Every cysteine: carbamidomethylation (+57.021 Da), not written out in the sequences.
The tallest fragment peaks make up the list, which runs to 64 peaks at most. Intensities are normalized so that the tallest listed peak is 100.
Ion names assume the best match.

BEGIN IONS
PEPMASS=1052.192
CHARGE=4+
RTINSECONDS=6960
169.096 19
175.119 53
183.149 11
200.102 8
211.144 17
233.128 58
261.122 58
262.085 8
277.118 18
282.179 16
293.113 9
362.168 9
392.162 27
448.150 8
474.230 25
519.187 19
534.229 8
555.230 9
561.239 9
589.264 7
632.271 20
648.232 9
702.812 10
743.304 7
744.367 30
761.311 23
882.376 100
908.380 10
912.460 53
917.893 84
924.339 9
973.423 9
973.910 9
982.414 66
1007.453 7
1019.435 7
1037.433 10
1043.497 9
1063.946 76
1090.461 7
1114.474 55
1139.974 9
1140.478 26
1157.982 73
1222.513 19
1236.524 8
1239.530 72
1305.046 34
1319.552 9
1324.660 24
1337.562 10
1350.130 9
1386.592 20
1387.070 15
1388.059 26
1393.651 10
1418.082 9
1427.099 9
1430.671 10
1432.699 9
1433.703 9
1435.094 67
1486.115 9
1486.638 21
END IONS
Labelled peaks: 175.12 y(1) +R, 474.23 y(4) +PSD, 702.81 y(12)^2+, 882.38 y(15)^2+ +PMM, 917.89 y(16)^2+ +A, 982.41 y(17)^2+ +E, 1063.95 y(18)^2+ +Y, 1114.47 y(19)^2+ +T, 743.30 y(19)^3+, 1157.98 y(20)^2+ +S, 1239.53 y(21)^2+ +Y, 1305.05 y(22)^2+ +M, 1386.59 y(23)^2+ +Y, 1435.09 y(24)^2+ +P, 561.24 b(5), 632.27 b(6) +A, 761.31 b(7) +E, 908.38 b(8) +F, 1037.43 b(9) +E, 1236.52 b(11) +AQ, 1337.56 b(12) +T, 973.42 y(8)-NH3, 973.91 y(17)-NH3^2+, 1090.46 b(10)-H2O, 1319.55 b(12)-H2O, 169.10 int(AP), 200.10 int(AQ), 233.13 int(PY-CO), 261.12 int(PY), 262.09 int(TC), 277.12 int(EF), 293.11 int(YE), 362.17 int(TPY), 392.16 int(PYM), 448.15 int(DTCA), 555.23 int(PYMY)
Candidate: IDTCAAEFEAQTPYMYSTYEAPMMGEVECEARPSDR
Est. probability: 99%
Explained intensity: 73%; Bond coverage: 19 of 35; Measured neutral mass: 4204.739 Da; Order taken from the database: I1-A5, A10-Q11, P22-M24, G25-R32, P33-D35

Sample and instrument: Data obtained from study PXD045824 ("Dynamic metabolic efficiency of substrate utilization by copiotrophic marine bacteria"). Organisms in this study: Alteromonas macleodii and Ruegeria pomeroyi DSS-3. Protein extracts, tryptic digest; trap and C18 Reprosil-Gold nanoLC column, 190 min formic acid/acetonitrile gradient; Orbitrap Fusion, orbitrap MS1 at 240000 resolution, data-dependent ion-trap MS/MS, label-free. Sample conditions: strain: DSS-3; material: cells; medium: acetate. The protein sample was treated with trypsin for digestion. MS/MS acquired on Orbitrap Fusion.